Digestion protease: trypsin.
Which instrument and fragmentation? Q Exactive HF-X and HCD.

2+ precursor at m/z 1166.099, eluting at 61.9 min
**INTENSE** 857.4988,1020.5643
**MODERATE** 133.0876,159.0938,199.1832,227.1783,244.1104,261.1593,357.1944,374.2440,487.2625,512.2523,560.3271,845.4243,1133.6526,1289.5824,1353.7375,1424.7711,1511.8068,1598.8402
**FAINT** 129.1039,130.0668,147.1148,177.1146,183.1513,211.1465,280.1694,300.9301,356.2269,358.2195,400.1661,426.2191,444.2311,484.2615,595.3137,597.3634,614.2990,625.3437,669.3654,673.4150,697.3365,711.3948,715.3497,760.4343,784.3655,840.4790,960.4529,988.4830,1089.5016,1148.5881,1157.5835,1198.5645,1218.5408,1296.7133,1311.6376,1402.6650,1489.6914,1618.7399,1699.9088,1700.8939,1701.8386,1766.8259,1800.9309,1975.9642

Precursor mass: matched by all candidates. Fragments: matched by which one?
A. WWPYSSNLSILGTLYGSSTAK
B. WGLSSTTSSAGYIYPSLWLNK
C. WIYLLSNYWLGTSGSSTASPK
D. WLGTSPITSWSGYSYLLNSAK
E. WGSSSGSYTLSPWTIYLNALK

Option B: WGLSSTTSSAGYIYPSLWLNK.

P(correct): 99%
Peak annotations: 147.11 is y1 | 261.16 is y2 | 374.24 is y3 | 560.33 is y4 | 673.42 is y5 | 857.50 is y7 | 1020.56 is y8 | 1133.65 is y9 | 1296.71 is y10 | 1353.74 is y11 | 1424.77 is y12 | 1511.81 is y13 | 1598.84 is y14 | 1800.93 is y16 | 244.11 is b2 | 357.19 is b3 | 444.23 is b4 | 1198.56 is b12 | 1311.64 is b13 | 129.10 is y1-H2O | 840.48 is y7-NH3 | 426.22 is b4-H2O | 614.30 is b6-H2O | 715.35 is b7-H2O | 960.45 is b10-H2O | 1157.58 is p-NH3^2 | 484.26 is int PSLW | 711.39 is int PSLWLN | 159.09 is imm. W